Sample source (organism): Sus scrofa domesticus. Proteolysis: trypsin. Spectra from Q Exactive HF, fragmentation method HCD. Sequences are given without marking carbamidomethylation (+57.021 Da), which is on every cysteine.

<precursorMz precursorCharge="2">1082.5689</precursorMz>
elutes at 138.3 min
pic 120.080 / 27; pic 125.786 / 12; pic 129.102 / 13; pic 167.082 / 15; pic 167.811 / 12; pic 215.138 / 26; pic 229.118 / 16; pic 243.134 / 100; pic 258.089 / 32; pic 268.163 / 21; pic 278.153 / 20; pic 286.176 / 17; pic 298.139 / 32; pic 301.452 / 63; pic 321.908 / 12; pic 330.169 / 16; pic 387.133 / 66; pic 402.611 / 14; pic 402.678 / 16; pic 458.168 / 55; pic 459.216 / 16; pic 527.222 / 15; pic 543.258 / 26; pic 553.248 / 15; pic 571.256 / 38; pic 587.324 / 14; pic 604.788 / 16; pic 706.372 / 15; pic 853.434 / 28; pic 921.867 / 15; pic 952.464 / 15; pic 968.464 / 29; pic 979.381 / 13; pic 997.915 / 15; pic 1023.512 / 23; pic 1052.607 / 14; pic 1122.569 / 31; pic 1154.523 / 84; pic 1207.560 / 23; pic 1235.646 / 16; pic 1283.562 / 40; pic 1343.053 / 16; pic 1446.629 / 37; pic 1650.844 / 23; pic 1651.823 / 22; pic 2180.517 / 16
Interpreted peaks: 952.464 y8; 1023.512 y9; 1122.569 y10; 1235.646 y11; 1650.844 y15; 286.176 b3; 268.163 b3-H2O; 120.080 F immonium
Proposed sequence: VSVVEPGNFIVATSLYSPER (highly likely)
Mods: none
Molecular formula: C98H154N24O31
Precursor error: +1.0 ppm
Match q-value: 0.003
Residues the ladder does not order: V1-V3, V4-E5, P6-F9, T13-R20
Probable co-eluting peptide: IEIESFYEGEDFSETLTR (2+), giving 243.134 b2; 706.372 y6; 853.434 y7; 968.464 y8; 1154.523 y10; 1283.562 y11; 1446.629 y12